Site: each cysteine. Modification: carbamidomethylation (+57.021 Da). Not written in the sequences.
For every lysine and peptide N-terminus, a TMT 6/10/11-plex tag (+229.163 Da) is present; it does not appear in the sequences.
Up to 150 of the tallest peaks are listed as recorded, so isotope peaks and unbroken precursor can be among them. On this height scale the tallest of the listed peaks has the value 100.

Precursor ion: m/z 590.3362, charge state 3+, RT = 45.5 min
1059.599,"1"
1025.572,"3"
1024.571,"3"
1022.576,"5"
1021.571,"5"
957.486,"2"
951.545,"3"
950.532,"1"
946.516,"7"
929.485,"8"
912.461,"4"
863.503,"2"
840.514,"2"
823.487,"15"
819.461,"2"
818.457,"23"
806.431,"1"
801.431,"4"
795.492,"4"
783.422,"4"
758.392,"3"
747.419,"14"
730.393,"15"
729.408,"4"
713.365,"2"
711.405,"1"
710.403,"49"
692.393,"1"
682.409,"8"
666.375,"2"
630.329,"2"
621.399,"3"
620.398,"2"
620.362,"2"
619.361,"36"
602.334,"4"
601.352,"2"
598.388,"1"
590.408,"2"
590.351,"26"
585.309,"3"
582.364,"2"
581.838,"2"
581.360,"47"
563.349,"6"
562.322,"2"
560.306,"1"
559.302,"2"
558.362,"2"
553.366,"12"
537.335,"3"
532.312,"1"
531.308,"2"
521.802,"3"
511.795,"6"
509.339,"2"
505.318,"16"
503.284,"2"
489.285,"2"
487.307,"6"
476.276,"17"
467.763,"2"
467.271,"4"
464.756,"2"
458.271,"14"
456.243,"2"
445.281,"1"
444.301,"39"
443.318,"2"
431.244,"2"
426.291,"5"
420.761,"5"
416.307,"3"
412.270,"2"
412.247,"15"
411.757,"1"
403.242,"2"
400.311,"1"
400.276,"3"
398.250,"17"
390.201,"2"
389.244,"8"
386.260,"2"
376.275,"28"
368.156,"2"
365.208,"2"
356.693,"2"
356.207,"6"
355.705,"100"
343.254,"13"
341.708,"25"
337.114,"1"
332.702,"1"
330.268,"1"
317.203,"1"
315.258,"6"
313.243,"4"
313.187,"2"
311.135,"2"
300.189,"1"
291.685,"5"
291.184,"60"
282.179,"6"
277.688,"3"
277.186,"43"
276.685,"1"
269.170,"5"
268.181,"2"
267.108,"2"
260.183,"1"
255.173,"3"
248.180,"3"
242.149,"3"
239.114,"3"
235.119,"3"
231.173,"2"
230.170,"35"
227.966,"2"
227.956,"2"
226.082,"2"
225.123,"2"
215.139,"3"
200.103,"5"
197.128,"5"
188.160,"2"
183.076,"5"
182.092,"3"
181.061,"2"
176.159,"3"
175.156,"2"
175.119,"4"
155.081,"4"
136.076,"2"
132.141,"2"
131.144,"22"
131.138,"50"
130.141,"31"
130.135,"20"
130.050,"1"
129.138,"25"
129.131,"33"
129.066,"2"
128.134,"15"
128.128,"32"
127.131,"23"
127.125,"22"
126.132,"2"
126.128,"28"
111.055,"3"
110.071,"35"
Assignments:
y1 +K	376.275
y2 +E	505.318
y3 +N	619.361
y4 +Q	747.419
y5 +A	818.457
y6 +Q	946.516
y7 +I	1059.599
b1 +I	343.254
b2 +T	444.301
b3 +H	581.360
b3²⁺	291.184
b4 +E	710.403
b4²⁺	355.705
b5 +I	823.487
b5²⁺	412.247
b6 +Q	951.545
b6²⁺	476.276
b7 +A	1022.576
b7²⁺	511.795
y2-H2O	487.307
y3-H2O	601.352
y3-NH3	602.334
y4-H2O	729.408
y4-NH3	730.393
y4-H2O²⁺	365.208
y5-NH3	801.431
y6-NH3	929.485
y6-H2O²⁺	464.756
b2-H2O	426.291
b3-H2O	563.349
b3-H2O²⁺	282.179
b4-H2O	692.393
b5-H2O²⁺	403.242
b6-H2O²⁺	467.271
b6-NH3²⁺	467.763
b7-NH3²⁺	503.284
a1	315.258
a2	416.307
a3	553.366
a4	682.409
a5	795.492
int QA	200.103
int TH	239.114
int IQ	242.149
int HE	267.108
int IQA	313.187
int THE	368.156
imm H	110.071
whole tag	230.170
reporter ion	126.128
reporter ion	126.132
reporter ion	127.125
reporter ion	127.131
reporter ion	128.128
reporter ion	128.134
reporter ion	129.131
reporter ion	129.138
reporter ion	130.135
reporter ion	130.141
reporter ion	131.138
reporter ion	131.144
reporter ion M+1	132.141
whole tag M+1	231.173
b3²⁺ M+1	291.685
b4²⁺ M+1	356.207
b3 M+1	582.364
y3 M+1	620.362
b4 M+1	711.405
y5 M+1	819.461
Candidate sequences: {"ITHEIQAQNEK": "99%"}
PTMs: only the fixed ones; Elemental formula: C71[13C]8H131N19[15N]2O24; Monoisotopic mass: 1767.9885 Da; Mass error: -1.0 ppm; Backbone bonds with an ion: 10 of 10; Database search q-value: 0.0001; Species: Drosophila melanogaster

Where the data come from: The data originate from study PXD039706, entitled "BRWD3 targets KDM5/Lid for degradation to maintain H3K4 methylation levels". Derived from Drosophila melanogaster. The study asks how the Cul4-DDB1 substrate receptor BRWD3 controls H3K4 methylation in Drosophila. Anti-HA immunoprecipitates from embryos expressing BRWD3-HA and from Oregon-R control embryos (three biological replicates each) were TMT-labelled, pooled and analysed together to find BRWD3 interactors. Sample details: material: embryos; time: 18-24 h after egg laying; extract: anti-HA immunoprecipitation; mixed conditions: BRWD3-HA IP and Oregon-R control IP, 3 replicates each. The digestion used trypsin. MS instrument: Orbitrap Fusion | fragmentation: HCD.